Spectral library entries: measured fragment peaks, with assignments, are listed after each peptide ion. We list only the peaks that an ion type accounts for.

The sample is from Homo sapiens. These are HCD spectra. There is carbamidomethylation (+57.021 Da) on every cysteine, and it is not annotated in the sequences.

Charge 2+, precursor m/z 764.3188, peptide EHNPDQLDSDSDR
110.071 | 0.09 "immonium H",
175.119 | 0.19 "y(1)",
212.103 | 0.01 "int NP",
239.114 | 0.05 "a(2)",
249.098 | 0.44 "b(2)-18",
252.108 | 0.06 "int HN",
267.108 | 0.97 "b(2)",
341.144 | 0.02 "int PDQ",
363.140 | 0.38 "b(3)-18",
364.124 | 0.08 "b(3)-17",
377.179 | 0.18 "y(3)",
381.151 | 0.61 "b(3)",
492.204 | 0.03 "y(4)",
565.737 | 0.01 "y(10)-17^2+",
569.255 | 0.02 "int PDQLD",
574.246 | 0.08 "y(10)^2+",
575.222 | 0.03 "b(5)-18",
579.236 | 0.24 "y(5)",
593.228 | 0.02 "b(5)",
631.270 | 0.06 "y(11)^2+",
694.261 | 0.16 "y(6)",
699.794 | 0.08 "y(12)^2+",
703.275 | 0.03 "b(6)-18",
755.313 | 0.32 "p-18^2+",
807.348 | 0.12 "y(7)",
817.342 | 0.01 "b(7)-17",
834.364 | 0.01 "b(7)",
918.372 | 0.04 "y(8)-17",
935.408 | 0.18 "y(8)",
1033.398 | 0.02 "y(9)-17",
1050.427 | 0.09 "y(9)",
1129.466 | 0.04 "y(10)-18",
1130.450 | 0.02 "y(10)-17",
1147.484 | 1.00 "y(10)",
1244.497 | 0.05 "y(11)-17",
1261.526 | 0.34 "y(11)",
1353.504 | 0.01 "b(12)"
ID confidence: firm

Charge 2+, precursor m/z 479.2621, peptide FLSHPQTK
110.072 | 0.21 "immonium H",
120.081 | 0.61 "immonium F",
129.103 | 0.18 "y(1)-18",
130.086 | 0.10 "y(1)-17",
147.113 | 0.14 "y(1)",
173.129 | 0.02 "int LS-28",
201.123 | 0.03 "int LS",
225.099 | 0.12 "int SH",
226.119 | 0.04 "int PQ",
230.151 | 0.03 "y(2)-18",
233.165 | 1.00 "a(2)",
235.119 | 0.02 "int HP",
248.161 | 0.05 "y(2)",
261.160 | 0.33 "b(2)",
327.166 | 0.05 "int PQT",
348.193 | 0.09 "b(3)",
349.185 | 0.04 "y(6)^2+",
358.210 | 0.03 "y(3)-18",
359.192 | 0.02 "y(3)-17",
376.223 | 0.03 "y(3)",
450.211 | 0.03 "int SHPQ",
455.262 | 0.04 "y(4)-18",
457.254 | 0.10 "a(4)",
470.256 | 0.03 "p-18^2+",
473.273 | 1.00 "y(4)",
485.252 | 0.09 "b(4)",
592.322 | 0.09 "y(5)-18",
610.333 | 0.15 "y(5)",
679.351 | 0.07 "y(6)-18",
697.365 | 0.94 "y(6)",
710.364 | 0.03 "b(6)",
810.448 | 0.09 "y(7)"
ID confidence: firm

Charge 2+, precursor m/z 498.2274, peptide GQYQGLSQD
134.046 | 0.24 "y(1)",
136.076 | 0.24 "immonium Y",
143.119 | 0.06 "int GL-28",
158.094 | 0.03 "a(2)",
169.062 | 0.35 "b(2)-17",
171.114 | 0.11 "int GL",
186.088 | 1.00 "b(2)",
198.088 | 0.06 "int SQ-18",
216.099 | 0.84 "int SQ",
244.094 | 0.28 "y(2)-18",
245.078 | 0.40 "y(2)-17",
262.105 | 0.18 "y(2)",
292.131 | 0.35 "int QY",
331.131 | 0.04 "y(3)-18",
332.110 | 0.51 "y(3)-17",
386.206 | 0.10 "int QGLS",
460.185 | 0.11 "b(4)-17",
517.208 | 0.09 "b(5)-17",
519.249 | 0.13 "y(5)",
534.232 | 0.11 "b(5)",
629.305 | 0.04 "b(6)-18",
630.296 | 0.14 "b(6)-17"
ID confidence: firm

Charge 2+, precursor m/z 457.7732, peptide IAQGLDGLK
129.103 | 0.06 "y(1)-18",
130.087 | 0.06 "y(1)-17",
147.114 | 0.15 "y(1)",
157.135 | 0.52 "a(2)",
185.130 | 0.36 "b(2)",
200.104 | 0.07 "int AQ",
257.128 | 0.02 "int AQG",
260.199 | 0.05 "y(2)",
286.142 | 0.05 "int GLD",
313.190 | 0.04 "b(3)",
317.221 | 0.42 "y(3)",
343.164 | 0.04 "int GLDG",
356.706 | 0.27 "y(7)-18^2+",
365.709 | 0.03 "y(7)^2+",
370.211 | 0.01 "b(4)",
414.242 | 0.02 "y(4)-18",
432.249 | 0.15 "y(4)",
545.333 | 0.08 "y(5)",
602.356 | 0.76 "y(6)",
627.349 | 0.02 "a(7)",
655.352 | 0.02 "b(7)",
712.404 | 0.16 "y(7)-18",
713.389 | 0.68 "y(7)-17",
730.416 | 0.48 "y(7)",
801.453 | 1.00 "y(8)"
ID confidence: firm

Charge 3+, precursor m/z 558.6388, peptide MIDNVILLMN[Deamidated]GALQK
129.103 | 0.16 "y(1)-18",
130.086 | 0.06 "y(1)-17",
147.113 | 0.07 "y(1)",
199.181 | 0.12 "int IL-28",
201.124 | 0.10 "int ID-28",
217.137 | 0.35 "a(2)",
227.176 | 0.07 "int IL",
229.118 | 0.06 "int ID",
230.077 | 0.08 "int DN",
242.150 | 0.10 "int LQ",
244.093 | 0.28 "int N[Deamidated]GA",
245.132 | 0.10 "b(2)",
257.161 | 0.08 "y(2)-18",
258.145 | 0.20 "y(2)-17",
275.172 | 0.20 "y(2)",
327.205 | 0.07 "int NVI",
329.144 | 0.26 "int DNV",
357.175 | 0.16 "int N[Deamidated]GAL",
360.158 | 0.08 "b(3)",
375.136 | 0.06 "int MN[Deamidated]GA",
388.256 | 0.26 "y(3)",
442.229 | 0.21 "int IDNV",
474.202 | 0.21 "b(4)",
516.317 | 0.67 "y(5)",
545.276 | 0.10 "a(5)",
556.244 | 0.19 "b(5)-17",
573.271 | 0.79 "b(5)",
631.344 | 1.00 "y(6)",
669.327 | 0.19 "b(6)-17",
686.356 | 0.29 "b(6)",
762.381 | 0.84 "y(7)",
782.413 | 0.10 "b(7)-17",
799.437 | 0.20 "b(7)",
875.467 | 0.53 "y(8)",
988.552 | 0.36 "y(9)"
ID confidence: firm